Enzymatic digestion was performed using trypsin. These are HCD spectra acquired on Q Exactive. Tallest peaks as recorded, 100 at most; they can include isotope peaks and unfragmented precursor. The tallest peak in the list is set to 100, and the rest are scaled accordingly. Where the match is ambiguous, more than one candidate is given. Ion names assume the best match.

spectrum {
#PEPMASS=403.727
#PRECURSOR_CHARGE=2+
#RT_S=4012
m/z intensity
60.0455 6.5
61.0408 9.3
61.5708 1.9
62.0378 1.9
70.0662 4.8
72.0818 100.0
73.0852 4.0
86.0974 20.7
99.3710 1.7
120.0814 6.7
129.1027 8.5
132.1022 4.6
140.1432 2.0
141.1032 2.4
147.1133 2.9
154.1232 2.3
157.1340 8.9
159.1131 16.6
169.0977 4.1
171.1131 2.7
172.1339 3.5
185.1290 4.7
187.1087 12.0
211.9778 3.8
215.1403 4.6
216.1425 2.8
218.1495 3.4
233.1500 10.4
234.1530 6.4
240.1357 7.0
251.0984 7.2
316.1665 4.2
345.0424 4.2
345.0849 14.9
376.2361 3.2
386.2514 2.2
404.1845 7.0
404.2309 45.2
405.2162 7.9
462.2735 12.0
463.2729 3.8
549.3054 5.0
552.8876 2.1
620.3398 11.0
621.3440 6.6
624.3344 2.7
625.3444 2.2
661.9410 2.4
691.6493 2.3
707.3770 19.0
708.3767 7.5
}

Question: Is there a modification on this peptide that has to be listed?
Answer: Modifications to report: none.

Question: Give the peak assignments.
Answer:
  147.1133 y1
  218.1495 y2
  462.2735 y4
  549.3054 y5
  620.3398 y6
  707.3770 y7
  187.1087 b2
  129.1027 y1-H2O
  169.0977 b2-H2O
  240.1357 b3-H2O
  159.1131 a2
  316.1665 int. PFA
  60.0455 imm. S
  70.0662 imm. P
  72.0818 imm. V
  120.0814 imm. F
  73.0852 imm. V 13C
  463.2729 y4 13C
  621.3440 y6 13C
  708.3767 y7 13C

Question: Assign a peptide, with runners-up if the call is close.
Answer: VSASPFAK (firm, 99%)

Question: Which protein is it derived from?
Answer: Dihydrolipoyllysine-residue acetyltransferase component of pyruvate dehydrogenase complex, mitochondrial (dlat-1, Q19749), residues 220 to 227.

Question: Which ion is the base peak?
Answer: m/z 72.0818 represents imm. V, namely the immonium ion of valine.

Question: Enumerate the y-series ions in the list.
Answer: y1, y2, y4, y5, y6 and y7.

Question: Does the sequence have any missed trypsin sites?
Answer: No site was missed.